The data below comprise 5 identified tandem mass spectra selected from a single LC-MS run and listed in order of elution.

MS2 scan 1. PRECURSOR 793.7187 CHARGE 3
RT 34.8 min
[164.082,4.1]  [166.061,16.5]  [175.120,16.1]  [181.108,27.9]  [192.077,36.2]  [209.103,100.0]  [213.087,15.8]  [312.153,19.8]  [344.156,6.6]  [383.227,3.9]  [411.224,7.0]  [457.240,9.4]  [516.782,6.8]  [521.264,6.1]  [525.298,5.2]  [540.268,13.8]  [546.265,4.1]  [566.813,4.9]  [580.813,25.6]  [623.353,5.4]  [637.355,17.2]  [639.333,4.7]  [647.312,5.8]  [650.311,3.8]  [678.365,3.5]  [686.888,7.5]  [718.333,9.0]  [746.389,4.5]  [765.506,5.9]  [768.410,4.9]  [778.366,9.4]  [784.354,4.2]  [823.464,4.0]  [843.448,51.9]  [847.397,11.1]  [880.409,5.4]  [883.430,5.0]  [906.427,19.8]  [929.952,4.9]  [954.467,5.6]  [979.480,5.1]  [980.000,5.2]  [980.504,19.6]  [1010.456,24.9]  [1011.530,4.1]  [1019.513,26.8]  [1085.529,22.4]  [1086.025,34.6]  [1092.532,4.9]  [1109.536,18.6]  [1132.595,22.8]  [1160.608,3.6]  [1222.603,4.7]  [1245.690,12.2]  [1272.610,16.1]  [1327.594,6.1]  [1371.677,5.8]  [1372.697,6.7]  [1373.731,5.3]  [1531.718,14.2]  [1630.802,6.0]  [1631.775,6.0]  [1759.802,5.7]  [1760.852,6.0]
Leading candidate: AHPDVVEVC[Carbamidomethyl]VYEHPGTYIHR as its M+1 isotope
Est. probability: 99%
Mods: carbamidomethylation on C9; Explained intensity: 53%; Protein's organism: Frankia alni
Annotation:
[164.082,4.1][unknown]  [166.061,16.5][unknown]  [175.120,16.1][y1+]  [181.108,27.9][a2+]  [192.077,36.2][unknown]  [209.103,100.0][b2+]  [213.087,15.8][int. PD]  [312.153,19.8][int. PDV]  [344.156,6.6][unknown]  [383.227,3.9][unknown]  [411.224,7.0][int. PDVV]  [457.240,9.4][unknown]  [516.782,6.8][unknown]  [521.264,6.1][unknown]  [525.298,5.2][unknown]  [540.268,13.8][int. PDVVE]  [546.265,4.1][y9-H2O++]  [566.813,4.9][unknown]  [580.813,25.6][unknown]  [623.353,5.4][unknown]  [637.355,17.2][unknown]  [639.333,4.7][int. PDVVEV]  [647.312,5.8][unknown]  [650.311,3.8][unknown]  [678.365,3.5][unknown]  [686.888,7.5][unknown]  [718.333,9.0][unknown]  [746.389,4.5][y6+]  [765.506,5.9][unknown]  [768.410,4.9][unknown]  [778.366,9.4][unknown]  [784.354,4.2][unknown]  [823.464,4.0][unknown]  [843.448,51.9][y7+]  [847.397,11.1][unknown]  [880.409,5.4][y14++]  [883.430,5.0][unknown]  [906.427,19.8][unknown]  [929.952,4.9][y15++]  [954.467,5.6][unknown]  [979.480,5.1][y16++]  [980.000,5.2][unknown]  [980.504,19.6][y8+]  [1010.456,24.9][unknown]  [1011.530,4.1][unknown]  [1019.513,26.8][unknown]  [1085.529,22.4][y18++]  [1086.025,34.6][y18++ iso1]  [1092.532,4.9][y9-NH3+]  [1109.536,18.6][y9+]  [1132.595,22.8][unknown]  [1160.608,3.6][unknown]  [1222.603,4.7][unknown]  [1245.690,12.2][unknown]  [1272.610,16.1][y10+]  [1327.594,6.1][unknown]  [1371.677,5.8][y11+]  [1372.697,6.7][unknown]  [1373.731,5.3][unknown]  [1531.718,14.2][y12+]  [1630.802,6.0][y13+]  [1631.775,6.0][unknown]  [1759.802,5.7][y14+]  [1760.852,6.0][unknown]

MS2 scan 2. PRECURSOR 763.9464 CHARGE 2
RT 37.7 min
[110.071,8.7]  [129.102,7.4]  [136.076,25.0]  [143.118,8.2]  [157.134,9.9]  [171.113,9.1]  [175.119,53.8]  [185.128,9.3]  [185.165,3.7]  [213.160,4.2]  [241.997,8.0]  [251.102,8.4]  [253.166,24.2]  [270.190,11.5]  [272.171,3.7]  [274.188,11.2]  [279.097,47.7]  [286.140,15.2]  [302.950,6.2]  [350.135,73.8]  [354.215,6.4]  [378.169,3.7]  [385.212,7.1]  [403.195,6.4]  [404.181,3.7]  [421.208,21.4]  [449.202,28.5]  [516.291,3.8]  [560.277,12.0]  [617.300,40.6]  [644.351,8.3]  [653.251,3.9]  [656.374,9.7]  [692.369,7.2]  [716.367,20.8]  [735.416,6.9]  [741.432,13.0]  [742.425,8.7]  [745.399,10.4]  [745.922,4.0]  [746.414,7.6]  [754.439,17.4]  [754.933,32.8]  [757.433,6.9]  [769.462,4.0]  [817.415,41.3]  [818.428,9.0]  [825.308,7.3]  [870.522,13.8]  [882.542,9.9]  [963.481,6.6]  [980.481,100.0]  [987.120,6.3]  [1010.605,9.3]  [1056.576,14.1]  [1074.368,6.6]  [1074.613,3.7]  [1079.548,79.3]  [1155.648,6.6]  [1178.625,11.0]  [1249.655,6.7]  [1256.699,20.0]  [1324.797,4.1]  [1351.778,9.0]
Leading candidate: LRTVGELIQNQVR as its M+1 isotope
Est. probability: 99%
Mods: none; Explained intensity: 29%; Protein's organism: Frankia alni
Annotation:
[110.071,8.7][unknown]  [129.102,7.4][unknown]  [136.076,25.0][unknown]  [143.118,8.2][unknown]  [157.134,9.9][unknown]  [171.113,9.1][unknown]  [175.119,53.8][y1+]  [185.128,9.3][unknown]  [185.165,3.7][unknown]  [213.160,4.2][unknown]  [241.997,8.0][unknown]  [251.102,8.4][unknown]  [253.166,24.2][b2-NH3+]  [270.190,11.5][b2+]  [272.171,3.7][unknown]  [274.188,11.2][y2+]  [279.097,47.7][unknown]  [286.140,15.2][int. VGE]  [302.950,6.2][unknown]  [350.135,73.8][unknown]  [354.215,6.4][b3-NH3+]  [378.169,3.7][unknown]  [385.212,7.1][unknown]  [403.195,6.4][unknown]  [404.181,3.7][unknown]  [421.208,21.4][unknown]  [449.202,28.5][unknown]  [516.291,3.8][y4+]  [560.277,12.0][unknown]  [617.300,40.6][unknown]  [644.351,8.3][y5+]  [653.251,3.9][unknown]  [656.374,9.7][b6+]  [692.369,7.2][unknown]  [716.367,20.8][unknown]  [735.416,6.9][unknown]  [741.432,13.0][unknown]  [742.425,8.7][unknown]  [745.399,10.4][unknown]  [745.922,4.0][unknown]  [746.414,7.6][unknown]  [754.439,17.4][precursor-H2O++]  [754.933,32.8][precursor-NH3++]  [757.433,6.9][y6+]  [769.462,4.0][b7+]  [817.415,41.3][unknown]  [818.428,9.0][unknown]  [825.308,7.3][unknown]  [870.522,13.8][y7+]  [882.542,9.9][b8+]  [963.481,6.6][unknown]  [980.481,100.0][unknown]  [987.120,6.3][unknown]  [1010.605,9.3][b9+]  [1056.576,14.1][y9+]  [1074.368,6.6][unknown]  [1074.613,3.7][unknown]  [1079.548,79.3][unknown]  [1155.648,6.6][y10+]  [1178.625,11.0][unknown]  [1249.655,6.7][unknown]  [1256.699,20.0][y11+]  [1324.797,4.1][unknown]  [1351.778,9.0][b12+]

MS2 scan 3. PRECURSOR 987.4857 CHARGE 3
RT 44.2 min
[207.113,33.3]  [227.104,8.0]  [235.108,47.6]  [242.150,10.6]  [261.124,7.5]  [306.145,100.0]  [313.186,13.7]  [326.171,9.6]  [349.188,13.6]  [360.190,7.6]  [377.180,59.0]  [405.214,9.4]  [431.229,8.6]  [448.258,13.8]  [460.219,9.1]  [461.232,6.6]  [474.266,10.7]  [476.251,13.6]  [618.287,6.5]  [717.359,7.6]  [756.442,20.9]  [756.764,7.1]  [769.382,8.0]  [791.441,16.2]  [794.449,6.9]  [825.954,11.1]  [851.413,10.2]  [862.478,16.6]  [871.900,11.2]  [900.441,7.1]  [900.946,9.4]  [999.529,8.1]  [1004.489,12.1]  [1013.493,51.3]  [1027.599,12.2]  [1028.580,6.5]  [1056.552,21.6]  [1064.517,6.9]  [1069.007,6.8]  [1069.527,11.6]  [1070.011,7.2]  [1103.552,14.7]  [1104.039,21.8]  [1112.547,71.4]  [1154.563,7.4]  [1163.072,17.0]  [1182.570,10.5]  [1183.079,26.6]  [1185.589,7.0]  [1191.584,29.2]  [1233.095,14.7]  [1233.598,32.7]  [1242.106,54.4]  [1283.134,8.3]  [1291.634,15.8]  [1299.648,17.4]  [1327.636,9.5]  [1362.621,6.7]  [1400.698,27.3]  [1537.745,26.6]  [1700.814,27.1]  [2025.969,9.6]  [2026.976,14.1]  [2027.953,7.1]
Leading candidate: AYAAVTGTPTPEVYHTNEGHAGFLGLER as its M+2 isotope
Est. probability: 99%
Mods: none; Explained intensity: 82%; Protein's organism: Frankia alni
Annotation:
[207.113,33.3][a2+]  [227.104,8.0][int. PE]  [235.108,47.6][b2+]  [242.150,10.6][int. AAV]  [261.124,7.5][unknown]  [306.145,100.0][b3+]  [313.186,13.7][unknown]  [326.171,9.6][int. PEV]  [349.188,13.6][a4+]  [360.190,7.6][unknown]  [377.180,59.0][b4+]  [405.214,9.4][int. YAAV]  [431.229,8.6][unknown]  [448.258,13.8][a5+]  [460.219,9.1][unknown]  [461.232,6.6][unknown]  [474.266,10.7][y4+]  [476.251,13.6][b5+]  [618.287,6.5][unknown]  [717.359,7.6][b8-H2O+]  [756.442,20.9][unknown]  [756.764,7.1][unknown]  [769.382,8.0][y14++]  [791.441,16.2][y7+]  [794.449,6.9][unknown]  [825.954,11.1][unknown]  [851.413,10.2][unknown]  [862.478,16.6][y8+]  [871.900,11.2][unknown]  [900.441,7.1][y16++]  [900.946,9.4][y16++ iso1]  [999.529,8.1][y9+]  [1004.489,12.1][y18-H2O++]  [1013.493,51.3][y18++]  [1027.599,12.2][unknown]  [1028.580,6.5][unknown]  [1056.552,21.6][y10+]  [1064.517,6.9][unknown]  [1069.007,6.8][unknown]  [1069.527,11.6][unknown]  [1070.011,7.2][unknown]  [1103.552,14.7][y20-H2O++]  [1104.039,21.8][y20-NH3++]  [1112.547,71.4][y20++]  [1154.563,7.4][y21-NH3++]  [1163.072,17.0][y21++]  [1182.570,10.5][y22-H2O++]  [1183.079,26.6][y22-NH3++]  [1185.589,7.0][y11+]  [1191.584,29.2][y22++]  [1233.095,14.7][y23-H2O++]  [1233.598,32.7][y23-NH3++]  [1242.106,54.4][y23++]  [1283.134,8.3][y24-NH3++]  [1291.634,15.8][y24++]  [1299.648,17.4][y12+]  [1327.636,9.5][unknown]  [1362.621,6.7][unknown]  [1400.698,27.3][y13+]  [1537.745,26.6][y14+]  [1700.814,27.1][y15+]  [2025.969,9.6][y18+]  [2026.976,14.1][y18+ iso1]  [2027.953,7.1][unknown]

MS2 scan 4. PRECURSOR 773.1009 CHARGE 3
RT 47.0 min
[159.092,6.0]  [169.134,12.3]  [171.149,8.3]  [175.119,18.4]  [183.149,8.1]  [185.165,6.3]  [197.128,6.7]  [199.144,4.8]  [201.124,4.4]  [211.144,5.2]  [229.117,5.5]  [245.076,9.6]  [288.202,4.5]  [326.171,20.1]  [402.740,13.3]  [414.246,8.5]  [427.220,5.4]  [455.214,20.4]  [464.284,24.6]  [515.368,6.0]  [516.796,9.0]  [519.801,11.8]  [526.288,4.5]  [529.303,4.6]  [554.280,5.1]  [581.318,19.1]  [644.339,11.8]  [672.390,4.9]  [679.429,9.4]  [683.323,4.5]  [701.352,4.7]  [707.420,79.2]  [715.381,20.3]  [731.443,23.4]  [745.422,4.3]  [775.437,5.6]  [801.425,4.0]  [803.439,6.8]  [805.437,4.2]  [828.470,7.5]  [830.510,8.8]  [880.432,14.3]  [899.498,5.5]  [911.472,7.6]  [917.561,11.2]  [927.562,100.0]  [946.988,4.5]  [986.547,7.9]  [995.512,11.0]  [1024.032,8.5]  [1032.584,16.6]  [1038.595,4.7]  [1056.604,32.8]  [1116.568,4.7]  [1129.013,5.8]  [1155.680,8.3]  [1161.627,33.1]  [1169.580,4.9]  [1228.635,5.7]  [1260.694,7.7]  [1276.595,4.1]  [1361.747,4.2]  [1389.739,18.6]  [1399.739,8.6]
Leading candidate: TGVRPPVPIDEVEPVSEIVKR as its M+1 isotope
Est. probability: 99%
Mods: none; Explained intensity: 75%; Protein's organism: Frankia alni
Annotation:
[159.092,6.0][unknown]  [169.134,12.3][int. PV-CO]  [171.149,8.3][unknown]  [175.119,18.4][y1+]  [183.149,8.1][int. PI-CO]  [185.165,6.3][unknown]  [197.128,6.7][int. PV]  [199.144,4.8][unknown]  [201.124,4.4][int. ID-CO]  [211.144,5.2][int. PI]  [229.117,5.5][int. ID]  [245.076,9.6][int. DE]  [288.202,4.5][unknown]  [326.171,20.1][int. PID]  [402.740,13.3][b8++]  [414.246,8.5][b4+]  [427.220,5.4][unknown]  [455.214,20.4][int. PIDE]  [464.284,24.6][y8++]  [515.368,6.0][y4+]  [516.796,9.0][b10++]  [519.801,11.8][y9-H2O++]  [526.288,4.5][int. PVSEI]  [529.303,4.6][unknown]  [554.280,5.1][int. PIDEV]  [581.318,19.1][b11++]  [644.339,11.8][unknown]  [672.390,4.9][unknown]  [679.429,9.4][a7+]  [683.323,4.5][int. PIDEVE]  [701.352,4.7][unknown]  [707.420,79.2][b7+]  [715.381,20.3][unknown]  [731.443,23.4][y6+]  [745.422,4.3][unknown]  [775.437,5.6][unknown]  [801.425,4.0][unknown]  [803.439,6.8][unknown]  [805.437,4.2][y14++]  [828.470,7.5][unknown]  [830.510,8.8][y7+]  [880.432,14.3][unknown]  [899.498,5.5][unknown]  [911.472,7.6][unknown]  [917.561,11.2][b9+]  [927.562,100.0][y8+]  [946.988,4.5][unknown]  [986.547,7.9][unknown]  [995.512,11.0][unknown]  [1024.032,8.5][unknown]  [1032.584,16.6][b10+]  [1038.595,4.7][y9-H2O+]  [1056.604,32.8][y9+]  [1116.568,4.7][unknown]  [1129.013,5.8][unknown]  [1155.680,8.3][y10+]  [1161.627,33.1][b11+]  [1169.580,4.9][unknown]  [1228.635,5.7][unknown]  [1260.694,7.7][b12+]  [1276.595,4.1][unknown]  [1361.747,4.2][a13+]  [1389.739,18.6][b13+]  [1399.739,8.6][y12+]

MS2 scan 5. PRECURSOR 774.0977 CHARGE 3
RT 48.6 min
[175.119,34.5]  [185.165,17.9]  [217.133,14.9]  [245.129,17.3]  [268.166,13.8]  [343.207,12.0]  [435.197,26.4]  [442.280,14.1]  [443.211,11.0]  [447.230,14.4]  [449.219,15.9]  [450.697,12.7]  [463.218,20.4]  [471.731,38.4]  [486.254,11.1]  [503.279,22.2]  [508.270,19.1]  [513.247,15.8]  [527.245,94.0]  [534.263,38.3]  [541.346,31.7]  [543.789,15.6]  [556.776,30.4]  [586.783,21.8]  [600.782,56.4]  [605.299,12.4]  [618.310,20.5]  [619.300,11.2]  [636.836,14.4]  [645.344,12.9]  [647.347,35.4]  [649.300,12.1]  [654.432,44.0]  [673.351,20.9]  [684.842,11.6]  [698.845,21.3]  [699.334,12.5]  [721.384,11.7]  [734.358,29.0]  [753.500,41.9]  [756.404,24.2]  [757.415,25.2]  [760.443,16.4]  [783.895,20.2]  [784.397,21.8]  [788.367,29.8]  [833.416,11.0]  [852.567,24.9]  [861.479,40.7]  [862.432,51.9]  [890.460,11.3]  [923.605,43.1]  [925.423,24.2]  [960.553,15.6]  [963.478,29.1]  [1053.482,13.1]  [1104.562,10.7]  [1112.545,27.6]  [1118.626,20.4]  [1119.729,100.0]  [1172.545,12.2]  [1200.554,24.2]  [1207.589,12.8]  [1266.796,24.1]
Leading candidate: YRDPQQHQFPVAVVLVVPAR as its M+1 isotope
Est. probability: 99%
Mods: none; Explained intensity: 52%; Protein's organism: Frankia alni
Annotation:
[175.119,34.5][y1+]  [185.165,17.9][unknown]  [217.133,14.9][int. FP-CO]  [245.129,17.3][int. FP]  [268.166,13.8][int. PVA]  [343.207,12.0][y3+]  [435.197,26.4][b3+]  [442.280,14.1][y4+]  [443.211,11.0][unknown]  [447.230,14.4][unknown]  [449.219,15.9][unknown]  [450.697,12.7][unknown]  [463.218,20.4][b7++]  [471.731,38.4][unknown]  [486.254,11.1][unknown]  [503.279,22.2][unknown]  [508.270,19.1][unknown]  [513.247,15.8][unknown]  [527.245,94.0][b8++]  [534.263,38.3][unknown]  [541.346,31.7][y5+]  [543.789,15.6][unknown]  [556.776,30.4][unknown]  [586.783,21.8][unknown]  [600.782,56.4][b9++]  [605.299,12.4][unknown]  [618.310,20.5][unknown]  [619.300,11.2][unknown]  [636.836,14.4][unknown]  [645.344,12.9][unknown]  [647.347,35.4][unknown]  [649.300,12.1][b10++]  [654.432,44.0][y6+]  [673.351,20.9][unknown]  [684.842,11.6][unknown]  [698.845,21.3][b11++]  [699.334,12.5][unknown]  [721.384,11.7][unknown]  [734.358,29.0][b12++]  [753.500,41.9][y7+]  [756.404,24.2][unknown]  [757.415,25.2][unknown]  [760.443,16.4][unknown]  [783.895,20.2][b13++]  [784.397,21.8][b13++ iso1]  [788.367,29.8][b6+]  [833.416,11.0][b14++]  [852.567,24.9][y8+]  [861.479,40.7][unknown]  [862.432,51.9][unknown]  [890.460,11.3][unknown]  [923.605,43.1][y9+]  [925.423,24.2][b7+]  [960.553,15.6][unknown]  [963.478,29.1][unknown]  [1053.482,13.1][b8+]  [1104.562,10.7][unknown]  [1112.545,27.6][unknown]  [1118.626,20.4][unknown]  [1119.729,100.0][y11+]  [1172.545,12.2][unknown]  [1200.554,24.2][b9+]  [1207.589,12.8][unknown]  [1266.796,24.1][y12+]

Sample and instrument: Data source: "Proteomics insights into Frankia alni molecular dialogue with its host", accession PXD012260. In terms of species, the sample is from Frankia alni ACN14a. Sample conditions: strain: ACN14a. Protease for the digest: trypsin. The data come from Q Exactive.